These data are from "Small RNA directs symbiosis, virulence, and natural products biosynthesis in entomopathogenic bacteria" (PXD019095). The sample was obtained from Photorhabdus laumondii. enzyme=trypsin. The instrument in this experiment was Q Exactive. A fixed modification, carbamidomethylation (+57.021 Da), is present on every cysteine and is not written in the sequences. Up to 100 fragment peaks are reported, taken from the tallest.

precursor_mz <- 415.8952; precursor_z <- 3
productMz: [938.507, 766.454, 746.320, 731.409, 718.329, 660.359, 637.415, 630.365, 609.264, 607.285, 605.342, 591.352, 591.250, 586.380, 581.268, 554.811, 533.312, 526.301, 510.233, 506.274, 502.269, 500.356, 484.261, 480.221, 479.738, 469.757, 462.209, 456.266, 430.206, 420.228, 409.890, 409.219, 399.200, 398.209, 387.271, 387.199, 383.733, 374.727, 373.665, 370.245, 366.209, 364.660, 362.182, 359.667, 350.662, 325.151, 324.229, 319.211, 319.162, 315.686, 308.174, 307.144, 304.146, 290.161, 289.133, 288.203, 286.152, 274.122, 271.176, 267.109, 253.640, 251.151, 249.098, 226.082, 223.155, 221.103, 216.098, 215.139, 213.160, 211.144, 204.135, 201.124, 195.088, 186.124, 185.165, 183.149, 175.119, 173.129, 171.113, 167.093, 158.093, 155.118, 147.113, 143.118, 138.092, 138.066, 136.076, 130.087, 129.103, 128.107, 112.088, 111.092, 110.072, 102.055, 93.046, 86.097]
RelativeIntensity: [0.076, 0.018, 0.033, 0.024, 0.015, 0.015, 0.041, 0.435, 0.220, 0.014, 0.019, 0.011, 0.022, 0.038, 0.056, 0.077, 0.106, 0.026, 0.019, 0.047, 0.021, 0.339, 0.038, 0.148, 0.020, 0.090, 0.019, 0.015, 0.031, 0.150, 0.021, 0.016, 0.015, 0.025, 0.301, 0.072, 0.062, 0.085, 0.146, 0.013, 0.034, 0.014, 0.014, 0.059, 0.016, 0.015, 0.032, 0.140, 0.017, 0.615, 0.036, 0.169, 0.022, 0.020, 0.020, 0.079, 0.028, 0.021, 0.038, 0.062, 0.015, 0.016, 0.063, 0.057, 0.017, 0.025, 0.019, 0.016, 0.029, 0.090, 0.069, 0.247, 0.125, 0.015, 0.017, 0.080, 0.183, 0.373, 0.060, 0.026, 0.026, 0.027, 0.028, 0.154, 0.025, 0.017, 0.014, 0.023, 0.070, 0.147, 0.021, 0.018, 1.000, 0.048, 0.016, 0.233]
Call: HGIGDEHIVLR
Estimated confidence: 99%
Modified residues: none
Formula: C54H88N18O16
Calculated monoisotopic mass: 1244.6626 Da
Error: +1.0 ppm
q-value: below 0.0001
Organism: Photorhabdus laumondii
Fragment ions: 110.072 = imm H, 500.356 = y4, 387.271 = y3, 86.097 = imm L/I, 609.264 = b6, 175.119 = y1, 143.118 = GI-CO internal, 480.221 = b5, 373.665 = b7²⁺, 319.211 = y5²⁺, 195.088 = b2, 469.757 = y8²⁺, 374.727 = y6-H2O²⁺, 288.203 = y2, 554.811 = y10²⁺, 938.507 = y8, 249.098 = EH-H2O internal, 267.109 = EH internal, 383.733 = y6²⁺, 171.113 = GI internal, 581.268 = a6, 102.055 = imm E, 637.415 = y5, 271.176 = y2-NH3, 308.174 = b3, 746.320 = b7, 430.206 = b8²⁺, 213.160 = IV internal, 158.093 = y1-NH3, 167.093 = a2, 526.301 = y9²⁺, 591.250 = b6-H2O, 112.088 = imm R-NH3, 409.890 = precursor-H2O³⁺, 479.738 = b9²⁺, 290.161 = b3-H2O, 462.209 = b5-H2O, 766.454 = y6, 185.165 = IV-CO internal, 223.155 = HI-CO internal, 251.151 = HI internal, 718.329 = a7, 364.660 = b7-H2O²⁺, 370.245 = y3-NH3